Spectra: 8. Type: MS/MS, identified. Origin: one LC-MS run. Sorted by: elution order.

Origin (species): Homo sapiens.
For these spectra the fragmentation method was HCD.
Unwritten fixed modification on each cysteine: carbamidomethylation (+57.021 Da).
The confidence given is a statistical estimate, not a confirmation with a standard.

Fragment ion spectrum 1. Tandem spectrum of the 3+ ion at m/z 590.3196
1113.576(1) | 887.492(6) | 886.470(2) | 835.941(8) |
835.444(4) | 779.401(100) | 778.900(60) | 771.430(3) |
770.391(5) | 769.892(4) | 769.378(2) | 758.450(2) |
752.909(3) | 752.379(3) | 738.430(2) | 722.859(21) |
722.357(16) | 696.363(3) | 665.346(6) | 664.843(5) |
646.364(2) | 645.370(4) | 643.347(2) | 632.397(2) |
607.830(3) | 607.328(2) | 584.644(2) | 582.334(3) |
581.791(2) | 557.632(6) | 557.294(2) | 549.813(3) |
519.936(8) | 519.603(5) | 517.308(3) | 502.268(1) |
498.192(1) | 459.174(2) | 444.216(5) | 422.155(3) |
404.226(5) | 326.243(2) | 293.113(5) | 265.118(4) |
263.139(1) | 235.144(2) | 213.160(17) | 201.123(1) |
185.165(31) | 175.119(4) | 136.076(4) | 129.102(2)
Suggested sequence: VILDDDLVDKAKPGDR (confidence 99%)
Matched intensity: 81%
Fragment annotation:
1113.576(1) <?> | 887.492(6) <?> | 886.470(2) <y8+> | 835.941(8) <y15++ M+1> |
835.444(4) <y15++> | 779.401(100) <y14++ M+1> | 778.900(60) <y14++> | 771.430(3) <?> |
770.391(5) <y14-NH3++> | 769.892(4) <y14-H2O++> | 769.378(2) <?> | 758.450(2) <?> |
752.909(3) <?> | 752.379(3) <?> | 738.430(2) <?> | 722.859(21) <y13++ M+1> |
722.357(16) <y13++> | 696.363(3) <?> | 665.346(6) <y12++ M+1> | 664.843(5) <y12++> |
646.364(2) <?> | 645.370(4) <?> | 643.347(2) <y6+> | 632.397(2) <?> |
607.830(3) <y11++ M+1> | 607.328(2) <y11++> | 584.644(2) <prec-NH3+++> | 582.334(3) <?> |
581.791(2) <?> | 557.632(6) <?> | 557.294(2) <y15+++> | 549.813(3) <y10++> |
519.936(8) <y14+++ M+1> | 519.603(5) <y14+++> | 517.308(3) <?> | 502.268(1) <?> |
498.192(1) <?> | 459.174(2) <internal LDDD> | 444.216(5) <y4+> | 422.155(3) <?> |
404.226(5) <?> | 326.243(2) <b3+> | 293.113(5) <?> | 265.118(4) <?> |
263.139(1) <?> | 235.144(2) <?> | 213.160(17) <b2+> | 201.123(1) <?> |
185.165(31) <a2+> | 175.119(4) <y1+> | 136.076(4) <?> | 129.102(2) <?>

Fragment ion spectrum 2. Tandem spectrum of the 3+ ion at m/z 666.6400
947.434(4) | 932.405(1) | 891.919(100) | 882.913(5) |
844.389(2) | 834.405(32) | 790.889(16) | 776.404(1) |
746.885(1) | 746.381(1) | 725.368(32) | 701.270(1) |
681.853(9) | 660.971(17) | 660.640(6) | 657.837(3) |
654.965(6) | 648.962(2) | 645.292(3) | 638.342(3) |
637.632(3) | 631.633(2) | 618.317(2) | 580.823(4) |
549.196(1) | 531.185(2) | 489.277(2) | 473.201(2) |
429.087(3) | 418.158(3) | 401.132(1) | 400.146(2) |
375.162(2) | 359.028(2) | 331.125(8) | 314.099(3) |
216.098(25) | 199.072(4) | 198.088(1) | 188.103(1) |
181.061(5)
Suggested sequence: SQDSMSSDTARTSPVTART (confidence 90%)
Matched intensity: 87%
Fragment annotation:
947.434(4) <y18-NH3++> | 932.405(1) <?> | 891.919(100) <y17++> | 882.913(5) <y17-H2O++> |
844.389(2) <?> | 834.405(32) <y16++> | 790.889(16) <y15++> | 776.404(1) <?> |
746.885(1) <?> | 746.381(1) <?> | 725.368(32) <y14++> | 701.270(1) <?> |
681.853(9) <y13++> | 660.971(17) <prec-NH3+++> | 660.640(6) <prec-H2O+++> | 657.837(3) <?> |
654.965(6) <?> | 648.962(2) <?> | 645.292(3) <?> | 638.342(3) <y12++> |
637.632(3) <y18+++> | 631.633(2) <?> | 618.317(2) <?> | 580.823(4) <y11++> |
549.196(1) <b5+> | 531.185(2) <b5-H2O+> | 489.277(2) <?> | 473.201(2) <?> |
429.087(3) <?> | 418.158(3) <b4+> | 401.132(1) <b4-NH3+> | 400.146(2) <b4-H2O+> |
375.162(2) <?> | 359.028(2) <?> | 331.125(8) <b3+> | 314.099(3) <b3-NH3+> |
216.098(25) <b2+> | 199.072(4) <b2-NH3+> | 198.088(1) <b2-H2O+> | 188.103(1) <a2+> |
181.061(5) <?>

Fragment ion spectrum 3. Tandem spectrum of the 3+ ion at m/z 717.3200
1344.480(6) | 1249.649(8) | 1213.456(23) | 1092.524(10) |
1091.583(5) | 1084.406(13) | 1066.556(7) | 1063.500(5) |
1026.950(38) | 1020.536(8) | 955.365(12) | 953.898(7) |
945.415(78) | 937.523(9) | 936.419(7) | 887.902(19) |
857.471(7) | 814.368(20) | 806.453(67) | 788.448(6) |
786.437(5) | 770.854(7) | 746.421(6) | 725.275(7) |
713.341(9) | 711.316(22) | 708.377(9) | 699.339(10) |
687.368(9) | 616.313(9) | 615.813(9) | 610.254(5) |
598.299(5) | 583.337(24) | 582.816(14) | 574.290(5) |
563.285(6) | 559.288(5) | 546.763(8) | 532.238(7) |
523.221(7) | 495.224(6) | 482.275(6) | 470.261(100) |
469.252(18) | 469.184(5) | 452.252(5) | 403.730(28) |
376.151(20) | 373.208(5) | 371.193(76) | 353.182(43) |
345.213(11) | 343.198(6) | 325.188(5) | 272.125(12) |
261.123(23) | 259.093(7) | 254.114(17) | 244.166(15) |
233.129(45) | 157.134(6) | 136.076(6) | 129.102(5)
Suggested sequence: PYDFSDTEEEMPQVHTPK (confidence 99%)
Matched intensity: 54%
Fragment annotation:
1344.480(6) <b11+> | 1249.649(8) <?> | 1213.456(23) <b10+> | 1092.524(10) <?> |
1091.583(5) <?> | 1084.406(13) <b9+> | 1066.556(7) <?> | 1063.500(5) <?> |
1026.950(38) <y17++> | 1020.536(8) <?> | 955.365(12) <b8+> | 953.898(7) <b16++> |
945.415(78) <y16++> | 937.523(9) <?> | 936.419(7) <y16-H2O++> | 887.902(19) <y15++> |
857.471(7) <?> | 814.368(20) <y14++> | 806.453(67) <y7+> | 788.448(6) <y7-H2O+> |
786.437(5) <?> | 770.854(7) <y13++> | 746.421(6) <?> | 725.275(7) <b6+> |
713.341(9) <y12++> | 711.316(22) <prec-H2O+++> | 708.377(9) <?> | 699.339(10) <?> |
687.368(9) <?> | 616.313(9) <?> | 615.813(9) <?> | 610.254(5) <b5+> |
598.299(5) <y10++> | 583.337(24) <?> | 582.816(14) <?> | 574.290(5) <?> |
563.285(6) <?> | 559.288(5) <?> | 546.763(8) <?> | 532.238(7) <?> |
523.221(7) <b4+> | 495.224(6) <a4+> | 482.275(6) <y4+> | 470.261(100) <?> |
469.252(18) <y8++> | 469.184(5) <?> | 452.252(5) <?> | 403.730(28) <y7++> |
376.151(20) <b3+> | 373.208(5) <?> | 371.193(76) <?> | 353.182(43) <?> |
345.213(11) <y3+> | 343.198(6) <?> | 325.188(5) <internal PQV> | 272.125(12) <?> |
261.123(23) <b2+> | 259.093(7) <internal EE> | 254.114(17) <?> | 244.166(15) <y2+> |
233.129(45) <a2+> | 157.134(6) <?> | 136.076(6) <immonium Y> | 129.102(5) <y1-H2O+>

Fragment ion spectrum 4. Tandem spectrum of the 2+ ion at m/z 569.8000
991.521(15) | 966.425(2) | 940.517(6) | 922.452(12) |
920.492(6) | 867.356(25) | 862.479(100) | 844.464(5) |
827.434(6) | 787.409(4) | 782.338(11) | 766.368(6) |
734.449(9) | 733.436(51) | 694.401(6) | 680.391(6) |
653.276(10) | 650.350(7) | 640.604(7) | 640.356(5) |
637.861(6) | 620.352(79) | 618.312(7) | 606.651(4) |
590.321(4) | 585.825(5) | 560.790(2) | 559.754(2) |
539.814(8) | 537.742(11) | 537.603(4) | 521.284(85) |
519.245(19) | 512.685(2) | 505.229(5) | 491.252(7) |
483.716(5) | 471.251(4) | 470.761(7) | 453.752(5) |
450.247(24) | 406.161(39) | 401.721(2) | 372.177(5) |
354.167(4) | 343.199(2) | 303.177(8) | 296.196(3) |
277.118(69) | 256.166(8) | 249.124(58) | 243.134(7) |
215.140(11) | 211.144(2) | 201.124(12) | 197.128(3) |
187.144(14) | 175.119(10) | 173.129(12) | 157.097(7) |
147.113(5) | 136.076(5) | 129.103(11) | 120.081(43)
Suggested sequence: FEELVAFQR (confidence 99%)
Matched intensity: 70%
Fragment annotation:
991.521(15) <y8+> | 966.425(2) <?> | 940.517(6) <?> | 922.452(12) <?> |
920.492(6) <?> | 867.356(25) <?> | 862.479(100) <y7+> | 844.464(5) <y7-H2O+> |
827.434(6) <?> | 787.409(4) <?> | 782.338(11) <?> | 766.368(6) <?> |
734.449(9) <?> | 733.436(51) <y6+> | 694.401(6) <?> | 680.391(6) <?> |
653.276(10) <?> | 650.350(7) <?> | 640.604(7) <?> | 640.356(5) <?> |
637.861(6) <?> | 620.352(79) <y5+> | 618.312(7) <b5+> | 606.651(4) <?> |
590.321(4) <a5+> | 585.825(5) <?> | 560.790(2) <prec-H2O++> | 559.754(2) <?> |
539.814(8) <?> | 537.742(11) <?> | 537.603(4) <?> | 521.284(85) <y4+> |
519.245(19) <b4+> | 512.685(2) <?> | 505.229(5) <?> | 491.252(7) <a4+> |
483.716(5) <?> | 471.251(4) <?> | 470.761(7) <?> | 453.752(5) <?> |
450.247(24) <y3+> | 406.161(39) <b3+> | 401.721(2) <?> | 372.177(5) <internal EEL> |
354.167(4) <internal EEL-H2O> | 343.199(2) <?> | 303.177(8) <y2+> | 296.196(3) <?> |
277.118(69) <b2+> | 256.166(8) <?> | 249.124(58) <a2+> | 243.134(7) <internal EL> |
215.140(11) <internal EL-CO> | 211.144(2) <?> | 201.124(12) <?> | 197.128(3) <?> |
187.144(14) <?> | 175.119(10) <y1+> | 173.129(12) <?> | 157.097(7) <?> |
147.113(5) <?> | 136.076(5) <?> | 129.103(11) <?> | 120.081(43) <immonium F>

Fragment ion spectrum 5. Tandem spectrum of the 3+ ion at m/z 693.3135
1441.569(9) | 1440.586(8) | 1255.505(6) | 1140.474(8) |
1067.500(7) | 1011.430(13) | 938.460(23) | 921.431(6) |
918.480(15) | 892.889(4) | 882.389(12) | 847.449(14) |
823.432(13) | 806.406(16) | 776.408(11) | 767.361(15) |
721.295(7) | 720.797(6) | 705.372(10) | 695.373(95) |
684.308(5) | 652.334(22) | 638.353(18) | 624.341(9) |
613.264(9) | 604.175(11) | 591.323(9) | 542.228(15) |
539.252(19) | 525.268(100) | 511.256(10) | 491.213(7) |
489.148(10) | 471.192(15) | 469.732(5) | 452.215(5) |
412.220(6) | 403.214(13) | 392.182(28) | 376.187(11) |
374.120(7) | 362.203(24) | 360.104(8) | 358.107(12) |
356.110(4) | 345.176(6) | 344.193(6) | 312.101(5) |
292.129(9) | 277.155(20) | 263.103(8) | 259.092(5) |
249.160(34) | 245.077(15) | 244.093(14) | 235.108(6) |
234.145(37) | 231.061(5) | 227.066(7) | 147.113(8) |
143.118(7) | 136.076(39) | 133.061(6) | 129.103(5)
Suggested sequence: YLDFLDDEEDQGIYQSK (confidence 99%)
Matched intensity: 81%
Fragment annotation:
1441.569(9) <?> | 1440.586(8) <b12+> | 1255.505(6) <b10+> | 1140.474(8) <b9+> |
1067.500(7) <y9+> | 1011.430(13) <b8+> | 938.460(23) <y8+> | 921.431(6) <y8-NH3+> |
918.480(15) <?> | 892.889(4) <?> | 882.389(12) <b7+> | 847.449(14) <?> |
823.432(13) <y7+> | 806.406(16) <y7-NH3+> | 776.408(11) <?> | 767.361(15) <b6+> |
721.295(7) <?> | 720.797(6) <?> | 705.372(10) <?> | 695.373(95) <y6+> |
684.308(5) <?> | 652.334(22) <b5+> | 638.353(18) <y5+> | 624.341(9) <a5+> |
613.264(9) <?> | 604.175(11) <?> | 591.323(9) <?> | 542.228(15) <?> |
539.252(19) <b4+> | 525.268(100) <y4+> | 511.256(10) <a4+> | 491.213(7) <internal DFLD> |
489.148(10) <internal DDEE> | 471.192(15) <?> | 469.732(5) <y8++> | 452.215(5) <?> |
412.220(6) <y7++> | 403.214(13) <y7-H2O++> | 392.182(28) <b3+> | 376.187(11) <internal LDF> |
374.120(7) <internal DEE> | 362.203(24) <y3+> | 360.104(8) <internal DDE> | 358.107(12) <?> |
356.110(4) <internal DEE-H2O> | 345.176(6) <y3-NH3+> | 344.193(6) <y3-H2O+> | 312.101(5) <?> |
292.129(9) <internal YQ> | 277.155(20) <b2+> | 263.103(8) <internal DF> | 259.092(5) <internal EE> |
249.160(34) <a2+> | 245.077(15) <internal DE> | 244.093(14) <internal DQ> | 235.108(6) <internal DF-CO> |
234.145(37) <y2+> | 231.061(5) <internal DD> | 227.066(7) <internal DE-H2O> | 147.113(8) <y1+> |
143.118(7) <?> | 136.076(39) <immonium Y> | 133.061(6) <?> | 129.103(5) <y1-H2O+>

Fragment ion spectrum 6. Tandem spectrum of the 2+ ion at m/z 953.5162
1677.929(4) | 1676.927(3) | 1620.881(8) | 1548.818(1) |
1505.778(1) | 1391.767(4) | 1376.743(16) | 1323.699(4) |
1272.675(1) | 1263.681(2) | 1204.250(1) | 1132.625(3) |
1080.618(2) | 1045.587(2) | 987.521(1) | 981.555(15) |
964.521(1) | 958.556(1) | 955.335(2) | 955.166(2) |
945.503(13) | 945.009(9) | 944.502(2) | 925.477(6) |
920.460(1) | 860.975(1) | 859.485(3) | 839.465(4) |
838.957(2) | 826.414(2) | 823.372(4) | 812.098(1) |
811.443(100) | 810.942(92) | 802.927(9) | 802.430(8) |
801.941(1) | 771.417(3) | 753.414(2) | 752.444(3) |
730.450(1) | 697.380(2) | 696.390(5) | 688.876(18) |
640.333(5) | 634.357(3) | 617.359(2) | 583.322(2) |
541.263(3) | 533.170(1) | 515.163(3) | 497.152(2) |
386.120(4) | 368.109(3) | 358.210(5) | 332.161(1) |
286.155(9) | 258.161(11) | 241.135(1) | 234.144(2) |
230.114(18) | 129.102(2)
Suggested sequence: WVPSLNEVPLHYLKPN (confidence 99%)
Matched intensity: 80%
Fragment annotation:
1677.929(4) <b14+ M+1> | 1676.927(3) <b14+> | 1620.881(8) <y14+> | 1548.818(1) <b13+> |
1505.778(1) <?> | 1391.767(4) <?> | 1376.743(16) <?> | 1323.699(4) <y11+> |
1272.675(1) <b11+> | 1263.681(2) <?> | 1204.250(1) <?> | 1132.625(3) <?> |
1080.618(2) <y9+> | 1045.587(2) <?> | 987.521(1) <?> | 981.555(15) <y8+> |
964.521(1) <y8-NH3+> | 958.556(1) <?> | 955.335(2) <?> | 955.166(2) <?> |
945.503(13) <prec-NH3++ M+1> | 945.009(9) <prec-NH3++> | 944.502(2) <prec-H2O++> | 925.477(6) <b8+> |
920.460(1) <?> | 860.975(1) <?> | 859.485(3) <?> | 839.465(4) <b14++ M+1> |
838.957(2) <b14++> | 826.414(2) <b7+> | 823.372(4) <?> | 812.098(1) <?> |
811.443(100) <y14++ M+1> | 810.942(92) <y14++> | 802.927(9) <y14-NH3++ M+1> | 802.430(8) <y14-NH3++> |
801.941(1) <y14-H2O++> | 771.417(3) <y6+> | 753.414(2) <y13-H2O++> | 752.444(3) <internal PLHYLK> |
730.450(1) <?> | 697.380(2) <b6+> | 696.390(5) <?> | 688.876(18) <?> |
640.333(5) <internal PSLNEV> | 634.357(3) <y5+> | 617.359(2) <?> | 583.322(2) <b5+> |
541.263(3) <internal PSLNE> | 533.170(1) <?> | 515.163(3) <?> | 497.152(2) <?> |
386.120(4) <?> | 368.109(3) <?> | 358.210(5) <y3+> | 332.161(1) <?> |
286.155(9) <b2+> | 258.161(11) <a2+> | 241.135(1) <?> | 234.144(2) <?> |
230.114(18) <y2+> | 129.102(2) <?>

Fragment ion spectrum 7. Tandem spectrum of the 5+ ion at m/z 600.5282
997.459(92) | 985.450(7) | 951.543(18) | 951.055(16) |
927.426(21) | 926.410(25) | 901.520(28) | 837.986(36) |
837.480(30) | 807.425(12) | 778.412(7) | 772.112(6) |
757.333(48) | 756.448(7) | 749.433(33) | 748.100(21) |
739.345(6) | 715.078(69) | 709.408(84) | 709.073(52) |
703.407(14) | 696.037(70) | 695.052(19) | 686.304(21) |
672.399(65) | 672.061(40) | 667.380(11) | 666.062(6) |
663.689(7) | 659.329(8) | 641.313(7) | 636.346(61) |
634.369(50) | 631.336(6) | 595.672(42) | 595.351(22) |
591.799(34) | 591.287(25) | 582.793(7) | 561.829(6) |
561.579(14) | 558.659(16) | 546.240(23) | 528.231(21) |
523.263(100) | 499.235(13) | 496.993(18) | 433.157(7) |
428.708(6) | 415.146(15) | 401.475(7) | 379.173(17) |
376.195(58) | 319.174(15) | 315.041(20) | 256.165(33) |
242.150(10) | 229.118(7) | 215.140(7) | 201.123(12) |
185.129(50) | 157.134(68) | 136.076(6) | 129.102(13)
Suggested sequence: LQDAEEAVELVQYAYFKKVLEKEKK (confidence 90%)
Matched intensity: 28%
Fragment annotation:
997.459(92) <?> | 985.450(7) <b9+> | 951.543(18) <?> | 951.055(16) <y15++> |
927.426(21) <?> | 926.410(25) <?> | 901.520(28) <y14++> | 837.986(36) <y13++ M+1> |
837.480(30) <y13++> | 807.425(12) <?> | 778.412(7) <?> | 772.112(6) <?> |
757.333(48) <b7+> | 756.448(7) <y6-H2O+> | 749.433(33) <?> | 748.100(21) <y18+++> |
739.345(6) <?> | 715.078(69) <y17+++> | 709.408(84) <?> | 709.073(52) <?> |
703.407(14) <?> | 696.037(70) <?> | 695.052(19) <?> | 686.304(21) <b6+> |
672.399(65) <y16+++ M+1> | 672.061(40) <y16+++> | 667.380(11) <?> | 666.062(6) <?> |
663.689(7) <?> | 659.329(8) <?> | 641.313(7) <?> | 636.346(61) <?> |
634.369(50) <y15+++> | 631.336(6) <?> | 595.672(42) <?> | 595.351(22) <?> |
591.799(34) <?> | 591.287(25) <?> | 582.793(7) <?> | 561.829(6) <?> |
561.579(14) <?> | 558.659(16) <y13+++> | 546.240(23) <?> | 528.231(21) <?> |
523.263(100) <?> | 499.235(13) <?> | 496.993(18) <?> | 433.157(7) <?> |
428.708(6) <?> | 415.146(15) <?> | 401.475(7) <?> | 379.173(17) <?> |
376.195(58) <?> | 319.174(15) <?> | 315.041(20) <?> | 256.165(33) <?> |
242.150(10) <b2+> | 229.118(7) <?> | 215.140(7) <?> | 201.123(12) <?> |
185.129(50) <?> | 157.134(68) <?> | 136.076(6) <immonium Y> | 129.102(13) <y1-H2O+>

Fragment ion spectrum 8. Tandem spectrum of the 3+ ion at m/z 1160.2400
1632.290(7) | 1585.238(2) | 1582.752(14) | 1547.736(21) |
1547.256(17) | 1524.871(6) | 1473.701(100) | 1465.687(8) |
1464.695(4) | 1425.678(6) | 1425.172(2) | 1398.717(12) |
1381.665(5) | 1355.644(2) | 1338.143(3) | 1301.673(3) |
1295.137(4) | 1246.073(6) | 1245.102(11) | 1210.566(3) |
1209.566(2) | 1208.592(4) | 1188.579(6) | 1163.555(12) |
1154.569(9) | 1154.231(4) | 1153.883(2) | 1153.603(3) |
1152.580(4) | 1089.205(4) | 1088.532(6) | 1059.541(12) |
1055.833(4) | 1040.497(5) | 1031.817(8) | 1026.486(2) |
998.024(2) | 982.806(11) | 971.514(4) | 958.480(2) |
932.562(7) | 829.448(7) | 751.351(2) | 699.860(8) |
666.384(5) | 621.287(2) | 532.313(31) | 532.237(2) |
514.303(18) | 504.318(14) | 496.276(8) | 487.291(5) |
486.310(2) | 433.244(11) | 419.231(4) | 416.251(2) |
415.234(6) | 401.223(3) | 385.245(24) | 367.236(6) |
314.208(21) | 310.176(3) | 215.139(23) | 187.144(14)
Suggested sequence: TLVAFPSSSVYPTKDEENNPLETEYGLSVYK picked at isotope +1 (confidence 90%)
Matched intensity: 74%
Fragment annotation:
1632.290(7) <y29++> | 1585.238(2) <?> | 1582.752(14) <y28++> | 1547.736(21) <?> |
1547.256(17) <?> | 1524.871(6) <?> | 1473.701(100) <y26++> | 1465.687(8) <?> |
1464.695(4) <y26-H2O++> | 1425.678(6) <y25++ M+1> | 1425.172(2) <y25++> | 1398.717(12) <y12+> |
1381.665(5) <y24++> | 1355.644(2) <?> | 1338.143(3) <y23++> | 1301.673(3) <y11+> |
1295.137(4) <?> | 1246.073(6) <?> | 1245.102(11) <y21++> | 1210.566(3) <?> |
1209.566(2) <?> | 1208.592(4) <?> | 1188.579(6) <y10+> | 1163.555(12) <y20++> |
1154.569(9) <y20-H2O++> | 1154.231(4) <prec-NH3+++> | 1153.883(2) <?> | 1153.603(3) <?> |
1152.580(4) <b11+> | 1089.205(4) <?> | 1088.532(6) <y29+++> | 1059.541(12) <y9+> |
1055.833(4) <?> | 1040.497(5) <b19++> | 1031.817(8) <?> | 1026.486(2) <?> |
998.024(2) <?> | 982.806(11) <?> | 971.514(4) <b10-H2O+> | 958.480(2) <y8+> |
932.562(7) <?> | 829.448(7) <y7+> | 751.351(2) <?> | 699.860(8) <y12++> |
666.384(5) <y6+> | 621.287(2) <internal PSSSVY> | 532.313(31) <b5+> | 532.237(2) <?> |
514.303(18) <b5-H2O+> | 504.318(14) <a5+> | 496.276(8) <y4+> | 487.291(5) <?> |
486.310(2) <?> | 433.244(11) <?> | 419.231(4) <?> | 416.251(2) <?> |
415.234(6) <internal VAFP> | 401.223(3) <?> | 385.245(24) <b4+> | 367.236(6) <b4-H2O+> |
314.208(21) <b3+> | 310.176(3) <y2+> | 215.139(23) <b2+> | 187.144(14) <a2+>